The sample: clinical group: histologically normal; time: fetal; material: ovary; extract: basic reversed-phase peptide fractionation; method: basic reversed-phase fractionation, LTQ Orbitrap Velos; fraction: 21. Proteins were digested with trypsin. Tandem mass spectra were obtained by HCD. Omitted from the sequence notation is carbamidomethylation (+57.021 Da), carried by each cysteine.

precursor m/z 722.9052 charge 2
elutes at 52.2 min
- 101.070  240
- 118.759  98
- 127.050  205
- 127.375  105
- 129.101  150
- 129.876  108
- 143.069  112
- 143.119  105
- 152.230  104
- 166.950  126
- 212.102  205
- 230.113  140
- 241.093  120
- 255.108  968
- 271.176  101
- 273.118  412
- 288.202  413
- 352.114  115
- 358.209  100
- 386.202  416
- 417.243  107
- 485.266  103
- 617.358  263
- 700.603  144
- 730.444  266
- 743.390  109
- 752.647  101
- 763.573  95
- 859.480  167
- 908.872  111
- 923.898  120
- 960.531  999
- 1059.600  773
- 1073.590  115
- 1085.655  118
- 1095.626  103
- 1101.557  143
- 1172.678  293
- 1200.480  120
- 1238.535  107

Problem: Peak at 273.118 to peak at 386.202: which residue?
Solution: That is a gap of 113.084, so it matches leucine or isoleucine (L/I) (residue mass 113.084).

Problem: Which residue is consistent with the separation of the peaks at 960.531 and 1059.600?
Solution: Observed 99.069, residue mass 99.068, matched to valine (V).

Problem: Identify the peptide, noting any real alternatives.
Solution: (+43.01)-TQIVTEIISEIR - 99%

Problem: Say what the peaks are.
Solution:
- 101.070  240 [imm(Q)]
- 118.759  98 [?]
- 127.050  205 [?]
- 127.375  105 [?]
- 129.101  150 [?]
- 129.876  108 [?]
- 143.069  112 [?]
- 143.119  105 [?]
- 152.230  104 [?]
- 166.950  126 [?]
- 212.102  205 [?]
- 230.113  140 [?]
- 241.093  120 [?]
- 255.108  968 [b2-H2O]
- 271.176  101 [y2-NH3]
- 273.118  412 [b2]
- 288.202  413 [y2]
- 352.114  115 [?]
- 358.209  100 [a3]
- 386.202  416 [b3]
- 417.243  107 [y3]
- 485.266  103 [b4]
- 617.358  263 [y5]
- 700.603  144 [?]
- 730.444  266 [y6]
- 743.390  109 [?]
- 752.647  101 [?]
- 763.573  95 [?]
- 859.480  167 [y7]
- 908.872  111 [?]
- 923.898  120 [?]
- 960.531  999 [y8]
- 1059.600  773 [y9]
- 1073.590  115 [?]
- 1085.655  118 [?]
- 1095.626  103 [?]
- 1101.557  143 [?]
- 1172.678  293 [y10]
- 1200.480  120 [?]
- 1238.535  107 [?]

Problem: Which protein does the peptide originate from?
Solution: Condensin complex subunit 3 (NCAPG, Q9BPX3), residues 459 to 470.

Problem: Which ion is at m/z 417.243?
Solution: The peak at m/z 417.243 comes from y3, that is, the last 3 residues (EIR), charge 1+.

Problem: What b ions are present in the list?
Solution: b2, b3 and b4.